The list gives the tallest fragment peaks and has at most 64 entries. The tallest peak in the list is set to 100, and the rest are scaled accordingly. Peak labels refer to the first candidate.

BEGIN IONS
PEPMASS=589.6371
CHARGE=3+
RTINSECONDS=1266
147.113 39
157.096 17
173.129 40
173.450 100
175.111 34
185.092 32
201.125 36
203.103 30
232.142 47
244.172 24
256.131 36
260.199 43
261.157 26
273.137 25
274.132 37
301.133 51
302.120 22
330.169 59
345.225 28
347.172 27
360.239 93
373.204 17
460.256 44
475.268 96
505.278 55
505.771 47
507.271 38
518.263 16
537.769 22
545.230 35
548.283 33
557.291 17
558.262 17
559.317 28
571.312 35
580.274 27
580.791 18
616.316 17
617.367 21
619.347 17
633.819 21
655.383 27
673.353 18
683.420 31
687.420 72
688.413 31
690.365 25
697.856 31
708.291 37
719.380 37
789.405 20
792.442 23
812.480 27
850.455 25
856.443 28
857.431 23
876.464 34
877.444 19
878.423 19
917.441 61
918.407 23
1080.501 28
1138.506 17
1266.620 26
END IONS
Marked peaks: y1 +K = 147.11, y3 +GR = 360.24, y4 +N[Deamidated] = 475.27, y6 +VL = 687.42, y11 = 1266.62, y11++ = 633.82, y12++ +K = 697.86, b2 +TT = 203.10, b4 +AV = 373.20, b7 +KDG = 673.35, b9 +DE = 917.44, b10 +Y = 1080.50, y5-NH3 = 571.31, b2-H2O = 185.09, b3-H2O = 256.13, a2 = 175.11
Proposed peptide: TTAVKDGDEYVLN[Deamidated]GRK
Estimated confidence: 98%
Molecular formula: C75H123N21O28
Calculated monoisotopic mass: 1765.8846 Da
Bond coverage: 9 of 15
From protein: Acyl-CoA dehydrogenase, C-terminal domain protein (acdA, D5REL3)
Location: 137-152
Organism: Fusobacterium nucleatum
Residues whose order the peaks leave open: A3-V4, D6-G7, D8-E9, V11-L12, G14-R15

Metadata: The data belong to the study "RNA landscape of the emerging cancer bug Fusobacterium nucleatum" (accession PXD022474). The sample under study is from Fusobacterium nucleatum subsp. nucleatum ATCC 23726. Experimental condition: strain: ATCC 23726. Digestion was done with trypsin. Instrument used: Orbitrap Fusion. Fragmentation used: HCD.